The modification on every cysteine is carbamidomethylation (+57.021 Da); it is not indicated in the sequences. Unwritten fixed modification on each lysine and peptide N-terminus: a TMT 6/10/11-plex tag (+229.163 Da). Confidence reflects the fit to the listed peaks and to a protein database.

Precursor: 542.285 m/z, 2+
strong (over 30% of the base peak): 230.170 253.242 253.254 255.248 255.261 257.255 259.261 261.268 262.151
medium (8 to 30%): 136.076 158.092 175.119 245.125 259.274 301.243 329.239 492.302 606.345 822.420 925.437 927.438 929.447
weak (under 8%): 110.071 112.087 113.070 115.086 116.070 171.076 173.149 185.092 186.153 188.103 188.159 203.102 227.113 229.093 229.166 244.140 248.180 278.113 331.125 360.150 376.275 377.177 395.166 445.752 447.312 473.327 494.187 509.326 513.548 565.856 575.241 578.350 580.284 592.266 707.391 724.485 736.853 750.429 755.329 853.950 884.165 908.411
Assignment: VYNTDSR (confidence 99%)
Molecular formula: C43[13C]4H75N12[15N]O16 | Monoisotopic mass: 1082.5559 Da | Matched intensity: 42% | Bonds covered: 6 of 6 | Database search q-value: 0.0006 | From protein: Uncharacterized protein (MGAL_10B078341, A0A8B6BUK7) | Taxon: Mytilus galloprovincialis | Observed mass: 1082.555 Da | Order not fixed by the main ion series: none
Fragment assignments: 175.12: y1 | 262.15: y2 | 377.18: y3 | 592.27: y5 | 755.33: y6 | 329.24: b1 | 492.30: b2 | 606.35: b3 | 707.39: b4 | 822.42: b5 | 158.09: y1-NH3 | 244.14: y2-H2O | 245.13: y2-NH3 | 360.15: y3-NH3 | 575.24: y5-NH3 | 301.24: a1 | 578.35: a3 | 331.13: internal NTD | 494.19: internal YNTD | 112.09: R-NH3 immonium | 136.08: Y immonium | 230.17: tag ion

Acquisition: Organism: Mytilus galloprovincialis. Sample details: material: oocytes; multiplexed conditions: seawater control, DMSO 1.5 M, ethylene glycol 1.5 M, each cryoprotectant with flash freezing or monitored slow freezing; fraction: 2. Cleavage enzyme: trypsin. Instrument: LTQ Orbitrap Elite.